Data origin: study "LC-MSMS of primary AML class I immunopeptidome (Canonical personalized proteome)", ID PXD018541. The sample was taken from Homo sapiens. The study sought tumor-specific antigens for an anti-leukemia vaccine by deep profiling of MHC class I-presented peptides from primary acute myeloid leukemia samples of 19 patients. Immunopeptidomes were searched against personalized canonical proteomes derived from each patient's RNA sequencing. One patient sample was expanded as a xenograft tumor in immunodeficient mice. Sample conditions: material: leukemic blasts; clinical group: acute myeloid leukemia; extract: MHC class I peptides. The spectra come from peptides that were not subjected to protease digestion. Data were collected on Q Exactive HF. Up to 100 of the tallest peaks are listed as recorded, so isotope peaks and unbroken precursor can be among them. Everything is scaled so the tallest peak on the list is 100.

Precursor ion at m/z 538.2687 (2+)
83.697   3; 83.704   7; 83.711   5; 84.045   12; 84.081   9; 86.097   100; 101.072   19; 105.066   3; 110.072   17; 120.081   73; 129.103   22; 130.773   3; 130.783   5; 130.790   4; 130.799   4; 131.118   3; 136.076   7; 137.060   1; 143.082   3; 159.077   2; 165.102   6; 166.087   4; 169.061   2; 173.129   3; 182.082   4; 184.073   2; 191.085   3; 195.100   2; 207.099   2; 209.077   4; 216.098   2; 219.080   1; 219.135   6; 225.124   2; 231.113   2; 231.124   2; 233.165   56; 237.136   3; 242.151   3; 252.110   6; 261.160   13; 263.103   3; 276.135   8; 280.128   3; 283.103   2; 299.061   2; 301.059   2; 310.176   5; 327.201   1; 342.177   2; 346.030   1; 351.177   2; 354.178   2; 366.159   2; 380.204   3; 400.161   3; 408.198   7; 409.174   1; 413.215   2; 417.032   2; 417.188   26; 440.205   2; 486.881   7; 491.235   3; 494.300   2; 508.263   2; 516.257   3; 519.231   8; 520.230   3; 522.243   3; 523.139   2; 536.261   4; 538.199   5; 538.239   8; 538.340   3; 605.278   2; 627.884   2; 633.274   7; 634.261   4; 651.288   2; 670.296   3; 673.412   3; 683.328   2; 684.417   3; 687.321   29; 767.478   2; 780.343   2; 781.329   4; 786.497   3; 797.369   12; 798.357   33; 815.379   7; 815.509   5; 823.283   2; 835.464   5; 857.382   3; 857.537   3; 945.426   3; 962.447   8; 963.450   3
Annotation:
| m/z | ion |
|---|---|
| 166.09 | y1 |
| 280.13 | y2 |
| 417.19 | y3 |
| 516.26 | y4 |
| 687.32 | y6 |
| 815.38 | y7 |
| 408.20 | y7 2+ |
| 962.45 | y8 |
| 261.16 | b2 |
| 263.10 | y2-NH3 |
| 400.16 | y3-NH3 |
| 670.30 | y6-NH3 |
| 798.36 | y7-NH3 |
| 945.43 | y8-NH3 |
| 233.17 | a2 |
| 237.14 | int(VH) |
| 252.11 | int(HN) |
| 276.14 | int(FQ) |
| 351.18 | int(NVH) |
| 84.05 | imm Q-NH3 |
| 86.10 | imm L/I |
| 101.07 | imm Q |
| 110.07 | imm H |
| 120.08 | imm F |
| 963.45 | y8 isotope |
Candidates, best first:
1. IFQGNVHNF: 99%
Molecular formula: C50H70N14O13
Theoretical neutral mass: 1074.5247 Da
Error: -1.7 ppm
Matched intensity: 62%
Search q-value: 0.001
Protein match: U5 small nuclear ribonucleoprotein 40 kDa protein (SNRNP40, Q96DI7)
Position in protein: 276-284
Species: Homo sapiens
Precursor neutral mass: 1074.523 Da
Residues the ladder does not order: G4-N5